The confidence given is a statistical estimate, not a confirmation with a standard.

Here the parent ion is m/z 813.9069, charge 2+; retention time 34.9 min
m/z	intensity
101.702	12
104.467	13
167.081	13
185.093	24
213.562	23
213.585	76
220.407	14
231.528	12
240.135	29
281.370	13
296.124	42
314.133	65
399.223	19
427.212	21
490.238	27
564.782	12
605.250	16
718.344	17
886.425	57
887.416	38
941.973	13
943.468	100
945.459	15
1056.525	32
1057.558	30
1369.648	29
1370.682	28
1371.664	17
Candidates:
* GTVPSEIGPALDNSNR: 90%
Calculated monoisotopic mass: 1625.8009 Da
Error: -1.0 ppm
Share of listed intensity explained: 49%
Backbone bonds with an ion: 7 of 15
Organism: Mycobacterium tuberculosis
Residues whose order the peaks leave open: G1-V3, P4-E6, P9-A10, N13-R16
Matched peaks:
101.702	12	?
104.467	13	?
167.081	13	?
185.093	24	?
213.562	23	?
213.585	76	?
220.407	14	?
231.528	12	?
240.135	29	b3-H2O
281.370	13	?
296.124	42	?
314.133	65	int PSE
399.223	19	?
427.212	21	int PSEI
490.238	27	y4
564.782	12	?
605.250	16	y5
718.344	17	y6
886.425	57	y8
887.416	38	?
941.973	13	?
943.468	100	y9
945.459	15	?
1056.525	32	y10
1057.558	30	?
1369.648	29	y13
1370.682	28	?
1371.664	17	?

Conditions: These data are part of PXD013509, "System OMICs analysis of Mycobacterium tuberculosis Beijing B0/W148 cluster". In terms of species, the sample is from Mycobacterium tuberculosis. The sample: material: cells; medium: Middlebrook 7H9 with OADC; extract: whole-cell lysate, in-gel trypsin digest. Digestion was done with trypsin. Instrument of acquisition: Q Exactive.